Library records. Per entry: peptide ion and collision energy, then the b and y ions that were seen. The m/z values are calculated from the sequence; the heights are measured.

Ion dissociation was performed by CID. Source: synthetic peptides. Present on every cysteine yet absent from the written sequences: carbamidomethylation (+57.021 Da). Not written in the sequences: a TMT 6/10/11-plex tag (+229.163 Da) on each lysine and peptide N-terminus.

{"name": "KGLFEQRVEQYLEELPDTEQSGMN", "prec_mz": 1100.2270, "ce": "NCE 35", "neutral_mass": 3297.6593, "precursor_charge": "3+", "mz": [517.33,536.21,587.43,659.41,773.46,837.49,904.60,919.02,975.56,978.38,1033.64,1040.09,1069.49,1104.61,1161.70,1209.68,1220.51,1267.19,1317.80,1349.55,1382.23,1446.26,1489.78,1518.29], "intensity": [1,1,1,2,6,5,3,7,9,21,4,26,1,32,100,2,1,15,5,1,10,8,1,3], "ann": ["b5^2","y5","b1","b7^2","b9^2","b10^2","b4","b11^2","b12^2","y9","b5","b13^2","y18^2","b14^2","b6","b16^2","y11","b17^2","b7","y12","b19^2","b20^2","b21^2","b22^2"]}

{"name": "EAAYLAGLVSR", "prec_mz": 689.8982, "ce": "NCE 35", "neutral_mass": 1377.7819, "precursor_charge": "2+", "mz": [262.15,358.23,359.21,361.22,430.25,474.30,501.29,531.32,602.36,664.35,715.45,777.43,848.47,878.51,905.49,949.55,1018.58,1020.58,1117.65,1204.68], "intensity": [4,3,63,5,43,6,52,26,37,60,35,48,39,53,77,56,46,100,26,16], "ann": ["y2","y7^2","b1","y3","b2","y4","b3","y5","y6","b4","y7","b5","b6","y8","b7","y9","b8","y10","b9","b10"]}

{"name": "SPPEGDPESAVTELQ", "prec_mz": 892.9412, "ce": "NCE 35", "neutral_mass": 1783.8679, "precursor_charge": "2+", "mz": [260.16,317.20,389.20,490.25,589.32,640.35,660.36,697.37,747.39,812.40,973.48,1038.49,1125.53,1145.53,1196.56,1295.63,1396.68,1468.68,1525.72,1638.81], "intensity": [10,58,6,35,71,16,6,6,13,61,26,26,13,6,42,100,19,74,61,13], "ann": ["y2","b1","y3","y4","y5","b4","y6","b5","y7","b6","y9","b8","b9","y11","b10","b11","b12","y14","b13","b14"]}

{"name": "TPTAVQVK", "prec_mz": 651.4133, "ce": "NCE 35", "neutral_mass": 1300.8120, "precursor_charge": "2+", "mz": [331.22,376.28,475.34,486.31,529.32,600.36,603.40,699.42,702.47,773.51,827.48,874.56,926.55,971.61], "intensity": [50,32,20,13,4,15,26,13,17,9,13,4,12,100], "ann": ["b1","y1","y2","y7^2","b3","b4","y3","b5","y4","y5","b6","y6","b7","y7"]}

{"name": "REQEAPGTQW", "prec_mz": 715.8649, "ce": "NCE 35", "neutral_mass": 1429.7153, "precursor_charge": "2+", "mz": [333.16,386.27,422.23,434.20,470.76,491.22,499.27,515.31,549.79,588.28,613.82,643.37,659.31,772.42,843.45,916.42,940.50,997.53,1098.57,1226.63], "intensity": [4,13,6,2,8,1,6,9,21,85,99,12,28,55,100,2,1,9,18,8], "ann": ["y2","b1","b5^2","y3","b6^2","y4","b7^2","b2","b8^2","y5","b9^2","b3","y6","b4","b5","y8","b6","b7","b8","b9"]}

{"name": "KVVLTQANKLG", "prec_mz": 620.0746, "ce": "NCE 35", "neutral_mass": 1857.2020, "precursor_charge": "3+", "mz": [294.22,343.75,393.29,449.83,500.35,546.38,564.38,586.86,587.43,599.90,656.92,660.42,686.50,731.46,785.56,835.55,859.52,898.65,960.57,999.70,1073.65,1127.76,1172.72], "intensity": [14,41,66,55,66,18,100,5,14,57,18,50,7,66,11,5,25,14,34,9,18,2,5], "ann": ["b1^2","b2^2","b3^2","b4^2","b5^2","y3","b6^2","y9^2","b1","b7^2","b8^2","y4","b2","y5","b3","b9^2","y6","b4","y7","b5","y8","b6","y9"]}

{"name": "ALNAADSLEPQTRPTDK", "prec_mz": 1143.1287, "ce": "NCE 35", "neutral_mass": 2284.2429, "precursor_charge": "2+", "mz": [376.28,414.29,528.33,586.34,599.37,670.41,689.40,750.91,785.44,798.93,808.43,843.95,845.50,872.47,879.47,936.49,946.55,955.49,985.55,1074.61,1114.59,1171.66,1300.71,1339.71,1413.79,1440.75,1500.82,1596.85,1615.85,1686.89,1757.92,1871.97,1909.98,1985.05], "intensity": [28,5,15,5,10,10,13,44,97,5,3,3,5,13,5,3,10,87,15,3,79,77,15,3,5,5,100,15,8,8,8,8,67,5], "ann": ["y1","b2","b3","y8^2","b4","b5","y4","y11^2","b6","b13^2","y12^2","y13^2","y5","b7","y14^2","y15^2","y6","b16^2","b8","y7","b9","y8","y9","b11","y10","b12","y11","b13","y12","y13","y14","y15","b16","y16"]}

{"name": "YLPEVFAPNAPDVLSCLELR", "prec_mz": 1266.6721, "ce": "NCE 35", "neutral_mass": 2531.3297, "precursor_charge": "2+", "mz": [393.23,506.32,530.33,603.37,690.36,732.41,742.38,777.39,777.90,831.48,890.48,978.55,989.54,1014.02,1049.59,1070.56,1104.57,1146.64,1201.62,1272.66,1331.72,1386.70,1483.76,1543.80,1554.79,1642.87,1701.86,1755.95,1800.93,1929.97], "intensity": [14,39,1,2,3,22,1,7,1,26,4,35,34,4,59,4,1,2,25,3,14,5,100,15,31,3,36,4,12,2], "ann": ["b1","b2","y4","b3","y5","b4","y13^2","y6","y14^2","b5","y7","b6","y8","y18^2","b7","y19^2","y9","b8","y10","y11","b10","y12","y13","b12","y14","b13","y15","b14","y16","y17"]}

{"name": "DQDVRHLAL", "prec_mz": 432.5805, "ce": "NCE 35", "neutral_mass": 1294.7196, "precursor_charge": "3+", "mz": [132.10,203.14,316.22,345.20,354.73,422.23,476.27,490.76,547.30,582.82,588.28,609.38], "intensity": [3,6,1,7,100,2,4,43,33,40,60,1], "ann": ["y1","y2","y3","b1","y6^2","b5^2","y8^2","b6^2","b7^2","b8^2","b3","y5"]}

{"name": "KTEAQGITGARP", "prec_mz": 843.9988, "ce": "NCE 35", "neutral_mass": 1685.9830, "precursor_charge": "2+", "mz": [343.21,400.23,501.28,537.32,587.43,593.86,614.36,644.39,671.38,672.90,688.48,708.42,786.47,799.44,817.52,870.48,888.56,999.52,1016.61,1073.64,1100.57,1186.72,1287.77,1344.79,1415.83], "intensity": [1,3,6,13,20,12,3,13,12,14,7,23,100,18,28,27,6,6,10,8,30,15,3,3,5], "ann": ["y3","y4","y5","b6^2","b1","b7^2","y6","b8^2","y7","b9^2","b2","b10^2","b11^2","y8","b3","y9","b4","y10","b5","b6","y11","b7","b8","b9","b10"]}

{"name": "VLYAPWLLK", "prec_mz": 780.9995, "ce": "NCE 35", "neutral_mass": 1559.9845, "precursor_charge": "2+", "mz": [329.24,376.28,442.32,443.29,489.36,602.44,605.39,676.42,788.52,885.58,956.61,959.56,1072.64,1119.68,1185.72,1232.76], "intensity": [22,17,29,5,16,10,52,73,4,100,34,7,10,28,10,25], "ann": ["b1","y1","b2","y5^2","y2","y3","b3","b4","y4","y5","y6","b6","b7","y7","b8","y8"]}

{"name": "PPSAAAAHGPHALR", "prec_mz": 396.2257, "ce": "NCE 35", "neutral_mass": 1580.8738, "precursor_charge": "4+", "mz": [175.12,198.46,248.65,263.15,286.83,288.20,297.18,310.51,325.69,327.22,334.19,357.87,359.24,386.88,408.55,419.23,424.28,429.74,432.23,465.26,466.76,469.93,495.27,496.30,500.78,511.31,536.29,543.80,579.81,582.34,593.35,650.37,653.38,724.42], "intensity": [9,6,23,5,6,3,10,35,14,18,72,28,13,8,12,5,5,67,8,80,12,8,6,5,100,18,34,3,13,40,8,11,12,2], "ann": ["y1","y5^3","y4^2","y7^3","y8^3","y2","y5^2","y9^3","y6^2","b1","y10^3","y11^3","y3","y12^3","b11^3","y13^3","b2","y8^2","b12^3","y9^2","b8^2","b13^3","b9^2","y4","y10^2","b3","y11^2","b10^2","y12^2","b4","y5","y6","b5","b6"]}

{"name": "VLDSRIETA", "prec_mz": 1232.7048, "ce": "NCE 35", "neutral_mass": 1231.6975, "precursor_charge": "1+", "mz": [442.32,557.35,589.33,644.38,676.36,791.39,800.48,904.47,913.57,1042.61,1143.66], "intensity": [2,12,1,2,100,4,10,1,3,34,8], "ann": ["b2","b3","y5","b4","y6","y7","b5","y8","b6","b7","b8"]}